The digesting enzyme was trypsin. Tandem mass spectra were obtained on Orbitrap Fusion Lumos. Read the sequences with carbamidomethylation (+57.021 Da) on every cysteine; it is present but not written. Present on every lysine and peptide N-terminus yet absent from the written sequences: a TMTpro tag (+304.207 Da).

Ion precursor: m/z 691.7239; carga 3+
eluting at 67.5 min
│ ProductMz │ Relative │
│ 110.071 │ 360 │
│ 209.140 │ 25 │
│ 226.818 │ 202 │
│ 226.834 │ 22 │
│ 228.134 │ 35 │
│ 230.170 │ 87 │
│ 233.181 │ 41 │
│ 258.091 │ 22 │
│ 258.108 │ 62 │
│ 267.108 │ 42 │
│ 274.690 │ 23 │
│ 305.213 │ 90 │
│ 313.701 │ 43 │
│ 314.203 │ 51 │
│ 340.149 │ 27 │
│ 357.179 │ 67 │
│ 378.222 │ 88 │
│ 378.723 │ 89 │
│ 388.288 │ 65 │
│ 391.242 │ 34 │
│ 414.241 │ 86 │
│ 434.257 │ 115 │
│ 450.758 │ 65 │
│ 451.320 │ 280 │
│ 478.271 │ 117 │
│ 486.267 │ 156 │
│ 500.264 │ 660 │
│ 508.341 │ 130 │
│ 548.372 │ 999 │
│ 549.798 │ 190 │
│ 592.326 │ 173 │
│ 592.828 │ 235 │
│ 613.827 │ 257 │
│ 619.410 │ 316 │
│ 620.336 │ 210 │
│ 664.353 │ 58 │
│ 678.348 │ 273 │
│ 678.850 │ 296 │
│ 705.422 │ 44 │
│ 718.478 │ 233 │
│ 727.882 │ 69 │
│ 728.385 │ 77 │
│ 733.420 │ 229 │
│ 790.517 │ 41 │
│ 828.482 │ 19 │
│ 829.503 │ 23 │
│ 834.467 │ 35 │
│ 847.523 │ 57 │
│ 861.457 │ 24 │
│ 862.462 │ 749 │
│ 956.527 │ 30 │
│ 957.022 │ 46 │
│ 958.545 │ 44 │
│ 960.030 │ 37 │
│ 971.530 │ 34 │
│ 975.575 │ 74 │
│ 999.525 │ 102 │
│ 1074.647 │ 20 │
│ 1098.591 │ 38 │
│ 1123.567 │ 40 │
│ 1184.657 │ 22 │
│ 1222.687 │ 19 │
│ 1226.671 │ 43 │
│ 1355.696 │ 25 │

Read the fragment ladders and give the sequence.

The precursor sits at m/z 691.7239 with charge 3+, so the neutral mass is 2072.150 Da.

y ions: C-terminus first, starting mass water plus a proton (19.018):
y1 451.320: +432.302 = K(+304.21)
y2 548.372: +97.052 = P
y3 619.410: +71.038 = A
y4 718.478: +99.068 = V
y5 847.523: +129.045 = E
y6 975.575: +128.052 = Q
y7 1074.647: +99.072 = V
MH+ exceeds the last y ion by 998.51, corresponding to a stretch of undetermined residues

b series, reading in from the N-terminus, initial value a proton (1.007):
b1 434.257: +433.250 = E with the terminal +304.21
b2 620.336: +186.079 = W
b3 733.420: +113.084 = L/I
b4 862.462: +129.042 = E
b5 999.525: +137.063 = H
b6 1098.591: +99.066 = V
b8 1355.696: +257.105 = maybe A + W, or E + Q; order not shown

The peptide in the match is EWIEHVQEVAPK, at 2072.155 Da by calculation. These steps cannot tell L from I.

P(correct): 0.99
Annotation:
- y2, 548.372
- b4, 862.462
- b5(2+), 500.264
- imm. H, 110.071
- y3, 619.410
- b8(2+) iso1, 678.850
- y1, 451.320
- b8(2+), 678.348
- b7(2+), 613.827
- y4, 718.478
- b3, 733.420
- b2, 620.336
- b6(2+), 549.798
- b1, 434.257
- b5, 999.525
- cleaved tag, 305.213
- b9(2+) iso1, 728.385
- y6, 975.575
- b9(2+), 727.882
- int VQE, 357.179
- int QE, 258.108
- y5, 847.523
- a3, 705.422
- y6-17, 958.545
- int EH, 267.108
- b6, 1098.591
- int VQ, 228.134
- a4, 834.467
- a5, 971.530
- b8, 1355.696
- y2(2+), 274.690
- y5-18, 829.503
- y7, 1074.647